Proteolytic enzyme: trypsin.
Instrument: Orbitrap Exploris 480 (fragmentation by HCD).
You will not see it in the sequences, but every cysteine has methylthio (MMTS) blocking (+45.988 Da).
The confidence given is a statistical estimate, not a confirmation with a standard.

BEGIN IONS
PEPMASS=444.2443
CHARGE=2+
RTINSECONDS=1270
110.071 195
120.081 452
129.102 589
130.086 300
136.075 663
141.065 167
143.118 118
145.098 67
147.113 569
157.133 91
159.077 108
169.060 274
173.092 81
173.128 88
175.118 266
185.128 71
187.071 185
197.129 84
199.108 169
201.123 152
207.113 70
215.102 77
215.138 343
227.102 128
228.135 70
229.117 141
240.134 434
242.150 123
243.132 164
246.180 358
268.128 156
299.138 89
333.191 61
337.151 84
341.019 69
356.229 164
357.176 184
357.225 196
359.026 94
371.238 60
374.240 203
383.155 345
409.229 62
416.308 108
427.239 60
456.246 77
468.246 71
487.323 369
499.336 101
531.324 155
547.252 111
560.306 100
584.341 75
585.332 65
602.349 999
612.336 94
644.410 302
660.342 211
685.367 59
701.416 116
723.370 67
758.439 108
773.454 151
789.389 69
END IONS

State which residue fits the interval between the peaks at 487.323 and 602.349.
The residue mass of aspartate (D) is 115.027, which matches the gap of 115.026.

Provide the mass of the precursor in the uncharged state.
The neutral mass is 886.474 Da, from (m/z − 1.00728) × 2.

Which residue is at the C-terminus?
Lysine, symbol K.

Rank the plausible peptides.
EGVDLQVK
Probability correct: 0.99

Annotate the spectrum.
mz,ion
129.102,y(1)-H2O
130.086,y(1)-NH3
147.113,y(1)
159.077,a(2)
169.060,b(2)-H2O
187.071,b(2)
246.180,y(2)
268.128,b(3)-H2O
356.229,y(3)-H2O
357.176,internal-DLQ
374.240,y(3)
383.155,b(4)-H2O
456.246,internal-VDLQ
487.323,y(4)
584.341,y(5)-H2O
602.349,y(5)
701.416,y(6)
723.370,b(7)-H2O
758.439,y(7)